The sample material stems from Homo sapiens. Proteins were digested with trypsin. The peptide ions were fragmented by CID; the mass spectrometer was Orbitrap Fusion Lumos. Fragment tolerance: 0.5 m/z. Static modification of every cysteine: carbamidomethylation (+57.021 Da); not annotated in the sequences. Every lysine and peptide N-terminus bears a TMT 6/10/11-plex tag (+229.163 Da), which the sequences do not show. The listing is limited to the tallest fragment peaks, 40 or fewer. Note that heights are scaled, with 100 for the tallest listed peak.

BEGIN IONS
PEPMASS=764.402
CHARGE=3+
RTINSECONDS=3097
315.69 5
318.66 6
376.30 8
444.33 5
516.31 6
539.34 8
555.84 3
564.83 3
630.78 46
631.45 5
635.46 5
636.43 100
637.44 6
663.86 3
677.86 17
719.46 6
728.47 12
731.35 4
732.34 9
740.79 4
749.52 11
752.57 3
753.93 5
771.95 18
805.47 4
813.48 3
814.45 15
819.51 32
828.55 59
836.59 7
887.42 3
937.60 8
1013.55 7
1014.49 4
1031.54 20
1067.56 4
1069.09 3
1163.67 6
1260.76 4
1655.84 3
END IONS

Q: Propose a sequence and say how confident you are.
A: REDQEGSPPETSLPYK [secure, 99%]

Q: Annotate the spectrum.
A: 315.69 (b3++), 318.66 (y3++), 376.30 (y1), 444.33 (b5++), 516.31 (b7++), 539.34 (y2), 555.84 (b8-H2O++), 564.83 (b8++), 630.78 (y9++), 636.43 (y3), 637.44 (y3 M+1), 677.86 (b10++), 719.46 (b11-H2O++), 728.47 (b11++), 732.34 (y4-NH3), 749.52 (y4), 771.95 (b12++), 819.51 (b13-H2O++ or y5-NH3), 828.55 (b13++), 836.59 (y5), 887.42 (b5), 937.60 (y6), 1013.55 (b7-H2O), 1031.54 (b7), 1163.67 (y8), 1260.76 (y9), 1655.84 (b13)

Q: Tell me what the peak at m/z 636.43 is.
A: m/z 636.43 corresponds to y3, i.e. the last 3 residues (PYK), charge 1+.